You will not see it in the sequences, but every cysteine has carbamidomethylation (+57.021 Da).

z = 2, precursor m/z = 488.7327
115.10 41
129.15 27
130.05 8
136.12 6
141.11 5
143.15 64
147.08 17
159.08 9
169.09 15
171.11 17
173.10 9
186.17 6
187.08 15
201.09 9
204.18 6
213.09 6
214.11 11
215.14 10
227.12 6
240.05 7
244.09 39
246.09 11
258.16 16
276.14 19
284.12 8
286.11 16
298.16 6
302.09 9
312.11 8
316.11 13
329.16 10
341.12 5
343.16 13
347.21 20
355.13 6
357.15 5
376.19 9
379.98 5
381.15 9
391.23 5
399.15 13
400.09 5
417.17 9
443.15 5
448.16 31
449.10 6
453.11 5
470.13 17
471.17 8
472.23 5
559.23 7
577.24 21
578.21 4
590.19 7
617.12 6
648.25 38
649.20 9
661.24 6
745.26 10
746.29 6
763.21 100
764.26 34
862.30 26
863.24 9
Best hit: NVEKN[Deamidated]DEK - very high
Error: -0.1 ppm | Share of listed intensity explained: 31% | Backbone bonds with an ion: 6 of 7
Labelled peaks: 147.08 [y1] | 276.14 [y2] | 391.23 [y3] | 763.21 [y6] | 862.30 [y7] | 214.11 [b2] | 343.16 [b3] | 129.15 [y1-H2O] | 258.16 [y2-H2O] | 186.17 [a2] | 764.26 [y6 isotope] | 863.24 [y7 isotope]

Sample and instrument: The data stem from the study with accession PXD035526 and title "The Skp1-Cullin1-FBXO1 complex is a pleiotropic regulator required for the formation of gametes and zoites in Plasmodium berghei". Taxon: Plasmodium berghei anka. Conditions of this sample: strain: ANKA; extract: anti-HA co-immunoprecipitation. Fragment masses are of low resolution, good to about 0.5 m/z.